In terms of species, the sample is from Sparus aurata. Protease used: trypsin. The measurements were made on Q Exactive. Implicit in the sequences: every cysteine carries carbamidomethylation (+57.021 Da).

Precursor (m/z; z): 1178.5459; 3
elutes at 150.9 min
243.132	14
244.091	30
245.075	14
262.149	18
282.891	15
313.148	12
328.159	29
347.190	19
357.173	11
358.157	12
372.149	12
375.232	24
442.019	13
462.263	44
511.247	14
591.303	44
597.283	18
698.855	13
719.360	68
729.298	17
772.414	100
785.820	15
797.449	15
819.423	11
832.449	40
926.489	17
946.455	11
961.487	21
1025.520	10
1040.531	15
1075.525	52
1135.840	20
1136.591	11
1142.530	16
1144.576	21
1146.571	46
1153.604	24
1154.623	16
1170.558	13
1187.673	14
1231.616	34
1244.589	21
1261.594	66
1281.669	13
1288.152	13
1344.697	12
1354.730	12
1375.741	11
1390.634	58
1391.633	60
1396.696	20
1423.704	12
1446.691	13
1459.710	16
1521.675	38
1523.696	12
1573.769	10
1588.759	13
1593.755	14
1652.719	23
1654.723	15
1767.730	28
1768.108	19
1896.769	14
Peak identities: 262.15: y2 +SR, 375.23: y3 +L, 462.26: y4 +S, 591.30: y5 +E, 719.36: y6 +Q, 832.45: y7 +I, 961.49: y8 +E, 1075.53: y9 +N, 1146.57: y10 +A, 1261.59: y11 +D, 1390.63: y12 +E, 1521.68: y13 +M, 1652.72: y14 +M, 1767.73: y15 +D, 1896.77: y16 +E, 328.16: b3 +NVN, 797.45: b7, 926.49: b8 +E, 1040.53: b9 +N, 1153.60: b10 +I, 1281.67: b11 +Q, 1396.70: b12 +D, 698.86: b12++, 819.42: b14++ +QL, 1136.59: b10-NH3, 243.13: internal IE, 244.09: internal EN, 245.08: internal ED, 357.17: internal IEN, 358.16: internal LED, 372.15: internal QDQ, 1391.63: y12 iso1
Putative peptide: NVNIDKIENIQDQLEDMMEDANEIQESLSR
Confidence: very strong
Alternative assignments: none
Modified residues: none | Calculated mass: 3532.6298 Da | Explained intensity: 61% | Source protein: Charged multivesicular body protein 5 (CHMP5, A0A671TTD7) | Protein positions: 122-151 | Species: Sparus aurata | Precursor neutral mass: 3532.616 Da | Order not shown by the fragments: N1-N3, I4-I7, Q13-L14, S29-R30